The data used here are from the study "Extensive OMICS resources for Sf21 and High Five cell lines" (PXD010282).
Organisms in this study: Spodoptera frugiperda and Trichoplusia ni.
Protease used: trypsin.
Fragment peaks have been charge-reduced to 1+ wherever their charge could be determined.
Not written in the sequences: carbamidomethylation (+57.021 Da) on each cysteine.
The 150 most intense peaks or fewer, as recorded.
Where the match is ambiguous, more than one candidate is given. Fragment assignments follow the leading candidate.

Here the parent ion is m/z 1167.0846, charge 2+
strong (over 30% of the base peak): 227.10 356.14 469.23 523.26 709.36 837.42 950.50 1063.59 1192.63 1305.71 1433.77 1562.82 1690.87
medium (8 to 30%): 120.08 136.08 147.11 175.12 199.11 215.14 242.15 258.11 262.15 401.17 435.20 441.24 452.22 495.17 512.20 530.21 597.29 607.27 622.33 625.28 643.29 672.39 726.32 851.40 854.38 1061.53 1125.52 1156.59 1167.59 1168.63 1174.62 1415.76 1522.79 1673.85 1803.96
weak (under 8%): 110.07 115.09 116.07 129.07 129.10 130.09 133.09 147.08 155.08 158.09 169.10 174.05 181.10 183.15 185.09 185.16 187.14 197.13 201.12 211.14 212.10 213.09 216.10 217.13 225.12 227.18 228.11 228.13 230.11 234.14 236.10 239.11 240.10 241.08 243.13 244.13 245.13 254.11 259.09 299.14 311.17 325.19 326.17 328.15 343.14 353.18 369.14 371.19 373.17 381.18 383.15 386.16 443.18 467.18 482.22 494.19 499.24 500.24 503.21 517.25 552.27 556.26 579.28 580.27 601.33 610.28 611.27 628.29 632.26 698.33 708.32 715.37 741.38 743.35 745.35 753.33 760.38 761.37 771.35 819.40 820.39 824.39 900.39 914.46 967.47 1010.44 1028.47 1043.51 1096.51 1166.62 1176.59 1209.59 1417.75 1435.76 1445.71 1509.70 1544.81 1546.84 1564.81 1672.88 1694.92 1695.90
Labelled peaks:
  175.12 y1+ +R
  262.15 y2+ +S
  452.22 y3+ +W(kyn)
  523.26 y4+ +A
  622.33 y5+ +V
  709.36 y6+ +S
  837.42 y7+ +Q
  950.50 y8+ +L
  1063.59 y9+ +L
  1192.63 y10+ +E
  1305.71 y11+ +I
  1433.77 y12+ +Q
  1562.82 y13+ +E
  1690.87 y14+ +Q
  1803.96 y15+ +I
  401.17 b4+
  530.21 b5+ +E
  643.29 b6+ +I
  771.35 b7+ +Q
  900.39 b8+ +E
  158.09 y1-NH3+
  435.20 y3-NH3+
  820.39 y7-NH3+
  1174.62 y10-H2O+
  1415.76 y12-H2O+
  1544.81 y13-H2O+
  1673.85 y14-NH3+
  254.11 b3-H2O+
  383.15 b4-H2O+
  512.20 b5-H2O+
  625.28 b6-H2O+
  1010.44 b9-H2O+
  147.08 a2+
  244.13 a3+
  373.17 a4+
  185.09 internal SP
  199.11 internal PE-CO
  215.14 internal EI-CO
  216.10 internal QS
  225.12 internal EI-H2O
  227.10 internal PE
  227.18 internal LL
  230.11 internal QE-CO
  240.10 internal QE-H2O
  241.08 internal EE-H2O
  242.15 internal IQ
  243.13 internal EI
  258.11 internal QE
  259.09 internal EE
  353.18 internal EIQ-H2O
  356.14 internal PEE
  371.19 internal EIQ
  386.16 internal QEQ
  443.18 internal SPEE
  469.23 internal PEEI
  500.24 internal EEIQ
  597.29 internal PEEIQ
  228.11 internal PE isotope
Best candidate: SSPEEIQEQIELLQSVAW(kyn)SR
Reliability: 90%
Also possible: n/a
Modifications: oxidation to kynurenine on W18; Elemental formula: C100H161N27O37; Calculated mass: 2332.1547 Da; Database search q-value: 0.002; Protein's organism: Spodoptera frugiperda; Precursor neutral mass: 2332.155 Da; Order not shown by the fragments: S1-E4